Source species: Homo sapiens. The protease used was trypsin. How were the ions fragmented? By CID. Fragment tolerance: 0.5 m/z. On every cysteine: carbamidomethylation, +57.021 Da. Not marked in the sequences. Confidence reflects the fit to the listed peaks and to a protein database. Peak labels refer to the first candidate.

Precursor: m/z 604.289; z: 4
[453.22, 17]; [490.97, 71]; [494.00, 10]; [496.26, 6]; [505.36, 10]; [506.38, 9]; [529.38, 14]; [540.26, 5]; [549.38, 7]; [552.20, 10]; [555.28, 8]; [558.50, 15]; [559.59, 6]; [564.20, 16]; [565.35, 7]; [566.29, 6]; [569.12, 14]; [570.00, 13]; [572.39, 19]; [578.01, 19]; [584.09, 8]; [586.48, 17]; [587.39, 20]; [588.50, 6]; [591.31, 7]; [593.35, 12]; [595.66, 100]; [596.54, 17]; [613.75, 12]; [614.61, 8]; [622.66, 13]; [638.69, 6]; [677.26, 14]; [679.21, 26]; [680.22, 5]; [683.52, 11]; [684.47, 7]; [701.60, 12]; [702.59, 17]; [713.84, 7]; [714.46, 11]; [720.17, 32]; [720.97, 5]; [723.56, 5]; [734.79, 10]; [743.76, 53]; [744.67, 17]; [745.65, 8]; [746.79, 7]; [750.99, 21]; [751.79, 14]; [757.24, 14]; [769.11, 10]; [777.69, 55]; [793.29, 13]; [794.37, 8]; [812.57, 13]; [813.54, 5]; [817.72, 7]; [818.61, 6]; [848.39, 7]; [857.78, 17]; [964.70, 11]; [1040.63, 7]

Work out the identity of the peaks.
b5-H2O at 555.28 | y10^2+ at 558.50 | b10^2+ at 586.48 | y11^2+ at 622.66 | y12^2+ at 679.21 | y13^2+ or b13^2+ at 743.76 | y14^2+ at 793.29 | y15^2+ at 857.78

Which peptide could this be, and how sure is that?
EKEDAQEVELQEGKVHSESDK (confident)

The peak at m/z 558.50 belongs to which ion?
You are looking at y10^2+ at m/z 558.50, which corresponds to the last 10 residues (EGKVHSESDK), charge 2+.

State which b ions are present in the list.
b10.

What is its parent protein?
A-kinase anchor protein 12 (AKAP12, Q02952), residues 1737 to 1757.